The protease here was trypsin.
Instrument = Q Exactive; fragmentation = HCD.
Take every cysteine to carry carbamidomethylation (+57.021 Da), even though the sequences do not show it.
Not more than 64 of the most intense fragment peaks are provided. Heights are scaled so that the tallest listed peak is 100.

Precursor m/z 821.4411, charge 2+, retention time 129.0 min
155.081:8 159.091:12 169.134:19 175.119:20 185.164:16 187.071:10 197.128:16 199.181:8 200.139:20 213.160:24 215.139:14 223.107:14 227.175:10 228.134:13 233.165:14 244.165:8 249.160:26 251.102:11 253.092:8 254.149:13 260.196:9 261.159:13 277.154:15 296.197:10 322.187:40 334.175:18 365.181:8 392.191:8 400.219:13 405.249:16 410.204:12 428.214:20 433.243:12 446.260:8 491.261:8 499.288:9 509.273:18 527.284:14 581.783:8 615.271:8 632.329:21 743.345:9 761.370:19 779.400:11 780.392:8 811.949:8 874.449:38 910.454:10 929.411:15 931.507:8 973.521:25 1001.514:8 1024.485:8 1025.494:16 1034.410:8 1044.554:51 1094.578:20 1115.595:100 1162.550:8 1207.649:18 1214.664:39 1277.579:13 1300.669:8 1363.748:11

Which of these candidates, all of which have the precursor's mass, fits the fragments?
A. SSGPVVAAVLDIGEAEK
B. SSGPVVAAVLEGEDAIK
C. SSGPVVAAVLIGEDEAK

Select B (SSGPVVAAVLEGEDAIK). Matched b and y ions: 8 for A, 11 for B and 8 for C.

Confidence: 0.99
Ion assignments: 260.20 is y2; 446.26 is y4; 632.33 is y6; 761.37 is y7; 874.45 is y8; 973.52 is y9; 1044.55 is y10; 1115.60 is y11; 1214.66 is y12; 428.21 is b5; 527.28 is b6; 410.20 is b5-H2O; 509.27 is b6-H2O; 400.22 is a5; 499.29 is a6; 254.15 is int(GPV); 296.20 is int(PVV)